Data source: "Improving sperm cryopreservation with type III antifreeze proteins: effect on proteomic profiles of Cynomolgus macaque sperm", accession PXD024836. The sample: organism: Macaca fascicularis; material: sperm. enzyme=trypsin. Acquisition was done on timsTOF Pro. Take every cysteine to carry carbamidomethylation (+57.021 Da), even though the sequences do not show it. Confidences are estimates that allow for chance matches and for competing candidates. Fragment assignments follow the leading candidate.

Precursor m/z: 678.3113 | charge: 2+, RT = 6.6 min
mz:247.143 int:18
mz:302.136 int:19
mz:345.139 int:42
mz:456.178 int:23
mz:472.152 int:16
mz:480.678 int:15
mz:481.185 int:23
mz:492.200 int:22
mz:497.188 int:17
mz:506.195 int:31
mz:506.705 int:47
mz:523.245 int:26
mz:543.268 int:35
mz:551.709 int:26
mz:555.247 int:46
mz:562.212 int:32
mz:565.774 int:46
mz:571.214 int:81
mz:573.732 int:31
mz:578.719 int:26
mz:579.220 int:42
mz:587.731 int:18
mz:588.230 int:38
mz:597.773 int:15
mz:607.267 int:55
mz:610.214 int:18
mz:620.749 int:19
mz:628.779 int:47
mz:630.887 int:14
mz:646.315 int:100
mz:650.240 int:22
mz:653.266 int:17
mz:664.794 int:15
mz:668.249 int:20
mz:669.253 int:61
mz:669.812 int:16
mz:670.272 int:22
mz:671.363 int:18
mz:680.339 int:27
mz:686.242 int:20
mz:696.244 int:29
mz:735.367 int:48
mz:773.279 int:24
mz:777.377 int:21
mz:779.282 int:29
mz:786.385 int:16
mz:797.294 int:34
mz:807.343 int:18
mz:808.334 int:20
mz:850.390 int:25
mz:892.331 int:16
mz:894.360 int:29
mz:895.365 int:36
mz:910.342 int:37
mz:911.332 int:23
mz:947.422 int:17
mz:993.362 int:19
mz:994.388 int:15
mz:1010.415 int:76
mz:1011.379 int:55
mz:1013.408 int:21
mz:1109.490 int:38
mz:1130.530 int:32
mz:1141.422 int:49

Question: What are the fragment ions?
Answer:
- 607.267: y5
- 735.367: y6 +K
- 850.390: y7 +D
- 1010.415: y8 +C
- 1109.490: y9 +V
- 555.247: y9 2+
- 628.779: y10 2+ +F
- 247.143: b2 +VF
- 492.200: y4-H2O
- 543.268: y5-CH4SO
- 671.363: y6-CH4SO
- 523.245: y9-CH4SO 2+
- 646.315: p-CH4SO 2+
- 669.812: p-NH3 2+

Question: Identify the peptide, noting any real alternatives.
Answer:
1. VFVCDKPESM(ox)K [very strong]

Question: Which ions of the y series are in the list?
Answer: y5, y6, y7, y8, y9 and y10.

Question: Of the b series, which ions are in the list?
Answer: b2.

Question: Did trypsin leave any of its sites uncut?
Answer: No.